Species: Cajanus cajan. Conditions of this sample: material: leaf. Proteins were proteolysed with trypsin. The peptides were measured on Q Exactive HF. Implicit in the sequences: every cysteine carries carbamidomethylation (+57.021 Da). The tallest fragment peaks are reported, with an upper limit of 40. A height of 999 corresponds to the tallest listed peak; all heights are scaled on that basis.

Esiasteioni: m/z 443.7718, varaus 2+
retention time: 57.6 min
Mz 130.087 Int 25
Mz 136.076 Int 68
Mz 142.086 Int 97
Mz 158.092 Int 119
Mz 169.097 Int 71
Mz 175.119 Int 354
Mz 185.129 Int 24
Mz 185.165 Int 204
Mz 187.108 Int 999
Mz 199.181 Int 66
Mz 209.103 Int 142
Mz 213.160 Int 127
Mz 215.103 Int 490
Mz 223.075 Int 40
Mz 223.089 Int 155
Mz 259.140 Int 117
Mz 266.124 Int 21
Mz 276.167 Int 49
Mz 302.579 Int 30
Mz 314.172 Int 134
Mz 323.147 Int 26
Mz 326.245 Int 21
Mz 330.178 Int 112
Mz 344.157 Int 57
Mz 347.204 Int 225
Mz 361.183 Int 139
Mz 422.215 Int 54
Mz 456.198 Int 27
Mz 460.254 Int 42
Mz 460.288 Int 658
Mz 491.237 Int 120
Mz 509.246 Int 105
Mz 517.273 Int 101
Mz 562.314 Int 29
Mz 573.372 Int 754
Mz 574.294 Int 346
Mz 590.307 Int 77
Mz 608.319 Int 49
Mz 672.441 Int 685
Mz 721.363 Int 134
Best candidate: DVVLIATR, almost certain
PTMs: none
Precursor mass error: +0.8 ppm
Matched intensity: 71%
Cleavages seen: 6 of 7
Stretches of unproven order: D1-V2
Ion assignments: 187.108 -> a2 | 573.372 -> y5 | 672.441 -> y6 | 460.288 -> y4 | 215.103 -> b2 | 175.119 -> y1 | 347.204 -> y3 | 185.165 -> internal-VL-CO | 314.172 -> b3 | 213.160 -> internal-VL | 158.092 -> y1-NH3 | 259.140 -> y2-NH3 | 330.178 -> y3-NH3 | 276.167 -> y2 | 185.129 -> internal-IA | 326.245 -> internal-VLI